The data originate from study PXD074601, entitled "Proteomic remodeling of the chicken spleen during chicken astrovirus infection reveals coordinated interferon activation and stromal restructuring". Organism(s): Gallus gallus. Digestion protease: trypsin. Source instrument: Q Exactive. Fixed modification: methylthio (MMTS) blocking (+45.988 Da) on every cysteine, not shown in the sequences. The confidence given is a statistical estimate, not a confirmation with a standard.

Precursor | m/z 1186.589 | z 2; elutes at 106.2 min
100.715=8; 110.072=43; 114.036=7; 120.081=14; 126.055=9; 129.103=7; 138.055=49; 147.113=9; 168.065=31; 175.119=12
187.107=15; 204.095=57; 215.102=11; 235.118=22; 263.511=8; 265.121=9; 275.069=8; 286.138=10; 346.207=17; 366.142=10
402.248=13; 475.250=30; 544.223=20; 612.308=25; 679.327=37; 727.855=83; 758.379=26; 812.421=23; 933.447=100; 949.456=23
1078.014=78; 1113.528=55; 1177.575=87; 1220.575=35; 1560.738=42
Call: DVAEEIASYRPTIDSLHEQAK [0.90]
PTMs: none; Chemical formula: C102H162N28O37; Calculated monoisotopic mass: 2371.1656 Da; Explained intensity: 48%; Protein: Spectrin beta chain (SPTBN1, A0A1D5PJY1); Species: Gallus gallus; Measured neutral mass: 2371.163 Da; Order not shown by the fragments: D1-V2, I6-D14, S15-L16
Annotation: H immonium at 110.07; y1-H2O at 129.10; y1 at 147.11; a2 at 187.11; b2 at 215.10; b3 at 286.14; y3 at 346.21; y4 at 475.25; b5 at 544.22; y5 at 612.31; y7 at 812.42; b17^2 at 949.46; b19^2 at 1078.01; b20^2 at 1113.53; precursor-H2O^2 at 1177.58; b14 at 1560.74